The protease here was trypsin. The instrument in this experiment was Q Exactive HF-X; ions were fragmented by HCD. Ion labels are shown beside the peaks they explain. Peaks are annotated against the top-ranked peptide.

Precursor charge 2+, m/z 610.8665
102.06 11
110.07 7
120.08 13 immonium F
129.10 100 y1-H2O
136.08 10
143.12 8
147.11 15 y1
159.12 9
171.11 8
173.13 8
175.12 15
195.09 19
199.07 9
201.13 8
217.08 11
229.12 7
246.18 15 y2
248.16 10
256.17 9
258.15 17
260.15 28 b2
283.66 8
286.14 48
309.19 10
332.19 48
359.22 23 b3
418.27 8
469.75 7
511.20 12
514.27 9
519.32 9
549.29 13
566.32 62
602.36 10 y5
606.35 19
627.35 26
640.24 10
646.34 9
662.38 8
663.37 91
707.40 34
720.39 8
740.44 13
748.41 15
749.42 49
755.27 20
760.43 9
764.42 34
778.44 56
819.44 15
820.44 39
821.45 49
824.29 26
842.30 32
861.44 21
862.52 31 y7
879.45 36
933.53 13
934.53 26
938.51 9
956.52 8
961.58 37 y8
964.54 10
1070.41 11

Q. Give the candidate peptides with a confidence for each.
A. MKVIFLQDVK (99%)
Another precursor seems to contribute: ANKAELIESVATSTGLTK (3+), giving 248.16 y2, 418.27 y4, 514.27 b5, 519.32 y5, 606.35 y6, 627.35 b6, 707.40 y7, 740.44 b7, 778.44 y8, 956.52 b9, 964.54 y10